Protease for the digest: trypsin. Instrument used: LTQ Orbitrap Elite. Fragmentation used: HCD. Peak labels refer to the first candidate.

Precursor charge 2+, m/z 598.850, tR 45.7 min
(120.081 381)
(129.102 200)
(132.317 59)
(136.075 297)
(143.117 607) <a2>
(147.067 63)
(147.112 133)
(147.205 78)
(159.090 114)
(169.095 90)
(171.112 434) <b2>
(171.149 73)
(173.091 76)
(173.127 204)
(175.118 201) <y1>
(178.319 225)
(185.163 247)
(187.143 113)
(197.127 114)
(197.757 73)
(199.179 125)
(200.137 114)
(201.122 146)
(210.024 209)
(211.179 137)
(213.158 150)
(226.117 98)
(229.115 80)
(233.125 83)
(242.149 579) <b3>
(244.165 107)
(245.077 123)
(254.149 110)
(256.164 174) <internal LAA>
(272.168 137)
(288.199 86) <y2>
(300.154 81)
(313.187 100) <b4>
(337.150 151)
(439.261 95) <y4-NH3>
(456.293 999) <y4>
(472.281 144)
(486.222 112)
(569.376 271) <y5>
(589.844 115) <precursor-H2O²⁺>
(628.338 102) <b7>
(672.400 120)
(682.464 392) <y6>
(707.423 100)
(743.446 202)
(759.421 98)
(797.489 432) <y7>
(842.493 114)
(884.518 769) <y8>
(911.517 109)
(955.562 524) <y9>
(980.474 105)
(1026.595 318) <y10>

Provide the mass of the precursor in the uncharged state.
First m/z − 1.00728, then × 2: 1195.685 Da.

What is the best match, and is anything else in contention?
{"GLAASDLIPAIR": "99%"}

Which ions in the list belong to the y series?
y1, y2, y4, y5, y6, y7, y8, y9 and y10.

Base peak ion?
At m/z 456.293 the ion is y4, which denotes the last 4 residues (PAIR), charge 1+.